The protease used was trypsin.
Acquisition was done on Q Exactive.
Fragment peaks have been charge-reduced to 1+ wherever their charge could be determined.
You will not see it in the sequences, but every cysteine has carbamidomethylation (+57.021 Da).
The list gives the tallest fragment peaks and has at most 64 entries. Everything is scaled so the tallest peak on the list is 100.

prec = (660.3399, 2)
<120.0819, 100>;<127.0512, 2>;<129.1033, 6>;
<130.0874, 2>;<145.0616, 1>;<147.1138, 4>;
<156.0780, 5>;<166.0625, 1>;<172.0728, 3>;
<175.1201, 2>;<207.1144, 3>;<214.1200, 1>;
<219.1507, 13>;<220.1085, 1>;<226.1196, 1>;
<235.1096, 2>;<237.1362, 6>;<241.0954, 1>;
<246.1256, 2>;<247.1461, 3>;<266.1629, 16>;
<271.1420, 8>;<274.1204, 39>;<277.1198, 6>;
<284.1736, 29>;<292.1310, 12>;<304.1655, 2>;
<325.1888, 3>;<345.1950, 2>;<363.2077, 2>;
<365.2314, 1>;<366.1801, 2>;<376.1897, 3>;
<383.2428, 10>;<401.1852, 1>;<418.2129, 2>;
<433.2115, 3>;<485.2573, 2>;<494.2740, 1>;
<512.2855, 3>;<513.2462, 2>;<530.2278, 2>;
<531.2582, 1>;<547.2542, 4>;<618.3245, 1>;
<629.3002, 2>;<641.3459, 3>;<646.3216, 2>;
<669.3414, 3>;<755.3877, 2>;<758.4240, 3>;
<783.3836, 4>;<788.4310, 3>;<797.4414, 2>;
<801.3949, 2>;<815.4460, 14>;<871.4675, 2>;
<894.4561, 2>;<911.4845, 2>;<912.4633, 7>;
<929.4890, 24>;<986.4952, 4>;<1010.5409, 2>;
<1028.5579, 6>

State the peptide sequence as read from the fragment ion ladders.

Precursor m/z = 660.3399, charge = 2+, neutral mass = 1318.665 Da.

y series from the C-terminal end, starting value H2O + H+ (19.018):
y1 147.1138: +128.0960 = K
y2 284.1736: +137.0598 = H
y3 383.2428: +99.0692 = V
y4 512.2855: +129.0427 = E
y6 758.4240: +246.1385 = a gap that may be F + V (this step gives no order)
y7 815.4460: +57.0220 = G
y8 929.4890: +114.0430 = N
y9 1028.5579: +99.0689 = V
The whole peptide (MH+) lies 291.11 above the last y ion, matching a gap that may be Q + Y (this step gives no order)

Take a proton (1.007) as the start and read the b series from the N-terminus:
b2 145.0616: +144.0543 = a gap that may be G + S (this step gives no order)
b3 292.1310: +147.0694 = F

What the steps support is (144.0543 Da)FVNG(246.1385 Da)EVHK; they leave the rest open.

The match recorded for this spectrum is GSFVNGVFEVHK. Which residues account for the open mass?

144.0543: GS, 144.053 by calculation
246.1385: VF, 246.137 by calculation
Calculated mass 1318.667 Da; observed 1318.665 Da.

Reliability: secure, 99%
Fragment assignments:
y1 147.11
y2 284.17
y3 383.24
y4 512.29
y6 758.42
y7 815.45
y8 929.49
y9 1028.56
b2 145.06
b3 292.13
y1-H2O 129.10
y1-NH3 130.09
y2-H2O 266.16
y3-H2O 365.23
y4-H2O 494.27
y5-H2O 641.35
y7-H2O 797.44
y8-H2O 911.48
y8-NH3 912.46
y9-H2O 1010.54
b2-H2O 127.05
b3-H2O 274.12
internal NG 172.07
internal SF-CO 207.11
internal VN 214.12
internal FV-CO 219.15
internal SF 235.11
internal VH 237.14
internal FV 247.15
internal VNG 271.14
internal FE 277.12
internal GVF 304.17
internal EVH 366.18
internal VFE 376.19
internal FVNG 418.21
internal GVFE 433.21
internal FEVH 513.25
imm. F 120.08